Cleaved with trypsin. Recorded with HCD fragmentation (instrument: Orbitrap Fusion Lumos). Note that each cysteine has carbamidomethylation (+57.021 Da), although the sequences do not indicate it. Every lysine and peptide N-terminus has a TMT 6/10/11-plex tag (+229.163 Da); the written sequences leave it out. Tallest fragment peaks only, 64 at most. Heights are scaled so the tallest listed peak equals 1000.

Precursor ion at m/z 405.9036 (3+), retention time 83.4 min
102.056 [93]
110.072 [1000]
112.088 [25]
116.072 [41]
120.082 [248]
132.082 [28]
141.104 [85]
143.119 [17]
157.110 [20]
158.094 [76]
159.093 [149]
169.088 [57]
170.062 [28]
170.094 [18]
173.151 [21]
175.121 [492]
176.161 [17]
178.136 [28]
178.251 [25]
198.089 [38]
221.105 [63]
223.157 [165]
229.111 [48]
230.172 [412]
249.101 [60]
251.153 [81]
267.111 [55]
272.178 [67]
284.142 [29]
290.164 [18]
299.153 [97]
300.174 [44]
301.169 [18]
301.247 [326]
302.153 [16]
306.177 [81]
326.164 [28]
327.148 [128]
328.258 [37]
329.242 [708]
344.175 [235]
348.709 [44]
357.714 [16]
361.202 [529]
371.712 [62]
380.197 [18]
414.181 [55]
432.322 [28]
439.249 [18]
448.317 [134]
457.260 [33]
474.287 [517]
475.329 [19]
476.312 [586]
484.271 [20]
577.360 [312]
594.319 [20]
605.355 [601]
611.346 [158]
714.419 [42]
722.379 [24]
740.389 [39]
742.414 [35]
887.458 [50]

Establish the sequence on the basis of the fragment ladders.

Precursor record: m/z 405.9036 | charge 3+ | neutral mass 1214.689 Da.

Take water plus a proton (19.018) as the start and read the y series from the C-terminus:
y1 175.121: +156.103 = R
y2 361.202: +186.081 = W
y3 474.287: +113.085 = L/I
y4 611.346: +137.059 = H
y5 740.389: +129.043 = E
y6 887.458: +147.069 = F
Gap between the last y ion and the whole peptide (MH+): 328.24 = V with the terminal +229.16

From a start of one proton (1.007), the b ions read from the N-terminal end:
b1 329.242: +328.235 = V with the terminal +229.16
b2 476.312: +147.070 = F
b3 605.355: +129.043 = E
b4 742.414: +137.059 = H
Subtracting water and the last b ion from MH+: 455.27 = an unassigned stretch

For the matched peptide, VFEHIWR, the calculated mass is 1214.676 Da. The steps do not tell L from I, so the letters chosen there are not shown by the ladders.

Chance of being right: 0.99
Explained peaks: 175.12 [y1] | 361.20 [y2] | 474.29 [y3] | 611.35 [y4] | 306.18 [y4^2] | 740.39 [y5] | 887.46 [y6] | 329.24 [b1] | 476.31 [b2] | 605.36 [b3] | 742.41 [b4] | 371.71 [b4^2] | 157.11 [y1-H2O] | 158.09 [y1-NH3] | 344.18 [y2-NH3] | 457.26 [y3-NH3] | 594.32 [y4-NH3] | 722.38 [y5-H2O] | 301.25 [a1] | 448.32 [a2] | 577.36 [a3] | 714.42 [a4] | 223.16 [internal HI-CO] | 249.10 [internal EH-H2O] | 251.15 [internal HI] | 267.11 [internal EH] | 272.18 [internal IW-CO] | 300.17 [internal IW] | 380.20 [internal EHI] | 414.18 [internal FEH] | 102.06 [immonium E] | 110.07 [immonium H] | 112.09 [immonium R-NH3] | 120.08 [immonium F] | 159.09 [immonium W] | 230.17 [intact tag]